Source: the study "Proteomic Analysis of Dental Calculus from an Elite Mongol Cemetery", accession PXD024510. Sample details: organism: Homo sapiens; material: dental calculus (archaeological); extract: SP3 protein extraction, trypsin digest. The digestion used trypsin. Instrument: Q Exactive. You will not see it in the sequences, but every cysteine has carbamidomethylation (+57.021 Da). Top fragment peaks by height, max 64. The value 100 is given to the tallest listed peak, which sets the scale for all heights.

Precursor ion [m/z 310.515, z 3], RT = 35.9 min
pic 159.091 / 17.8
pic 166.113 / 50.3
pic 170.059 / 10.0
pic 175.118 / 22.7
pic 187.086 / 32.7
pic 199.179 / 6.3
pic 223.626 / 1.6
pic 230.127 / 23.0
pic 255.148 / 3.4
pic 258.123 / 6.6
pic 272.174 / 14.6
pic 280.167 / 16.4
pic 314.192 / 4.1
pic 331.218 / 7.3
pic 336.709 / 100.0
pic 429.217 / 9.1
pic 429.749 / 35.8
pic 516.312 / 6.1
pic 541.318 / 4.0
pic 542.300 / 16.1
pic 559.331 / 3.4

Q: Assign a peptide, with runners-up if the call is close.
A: AWILDRR (99%)

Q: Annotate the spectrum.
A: 336.709 is y5(2+); 166.113 is y2(2+); 429.749 is y6(2+); 230.127 is a2; 175.118 is y1; 159.091 is W immonium; 280.167 is y4(2+); 542.300 is y4-17; 429.217 is y3-17; 331.218 is y2; 258.123 is b2; 314.192 is y2-17; 541.318 is y4-18; 559.331 is y4; 223.626 is y3(2+)

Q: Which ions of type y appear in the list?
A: y1, y2, y3, y4, y5 and y6.